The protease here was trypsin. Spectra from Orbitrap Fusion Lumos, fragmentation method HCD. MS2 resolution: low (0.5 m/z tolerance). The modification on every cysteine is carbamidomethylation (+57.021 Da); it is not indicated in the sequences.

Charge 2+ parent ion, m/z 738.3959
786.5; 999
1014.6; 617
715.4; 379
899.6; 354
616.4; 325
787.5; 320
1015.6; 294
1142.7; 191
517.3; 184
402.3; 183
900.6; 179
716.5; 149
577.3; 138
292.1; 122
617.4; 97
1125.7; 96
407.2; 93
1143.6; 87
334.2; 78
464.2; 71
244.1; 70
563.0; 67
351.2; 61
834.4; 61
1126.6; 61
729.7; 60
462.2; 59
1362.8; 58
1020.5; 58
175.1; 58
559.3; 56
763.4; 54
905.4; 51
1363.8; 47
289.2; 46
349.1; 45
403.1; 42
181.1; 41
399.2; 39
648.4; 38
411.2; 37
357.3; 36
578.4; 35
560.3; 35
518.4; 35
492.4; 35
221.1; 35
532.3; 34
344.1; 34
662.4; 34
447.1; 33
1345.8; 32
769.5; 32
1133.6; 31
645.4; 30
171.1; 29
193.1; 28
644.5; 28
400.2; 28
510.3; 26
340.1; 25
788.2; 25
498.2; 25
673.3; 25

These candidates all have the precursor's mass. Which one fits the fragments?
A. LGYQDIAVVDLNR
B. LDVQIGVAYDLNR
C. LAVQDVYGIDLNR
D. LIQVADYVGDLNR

A. Matched b and y ions stand at 15 for A, 6 for B, 7 for C and 6 for D.

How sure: 99%
Peak identities:
175.1: y1
289.2: y2
402.3: y3
517.3: y4
616.4: y5
715.4: y6
786.5: y7
899.6: y8
1014.6: y9
1142.7: y10
1362.8: y12
171.1: b2
334.2: b3
462.2: b4
577.3: b5
769.5: y7-NH3
1125.7: y10-NH3
1345.8: y12-NH3
559.3: b5-H2O
673.3: b6-NH3
662.4: a6
403.1: y3+i
518.4: y4+i
578.4: b5+i
617.4: y5+i
716.5: y6+i
787.5: y7+i
900.6: y8+i
1015.6: y9+i
1126.6: y10-NH3+i
1143.6: y10+i
1363.8: y12+i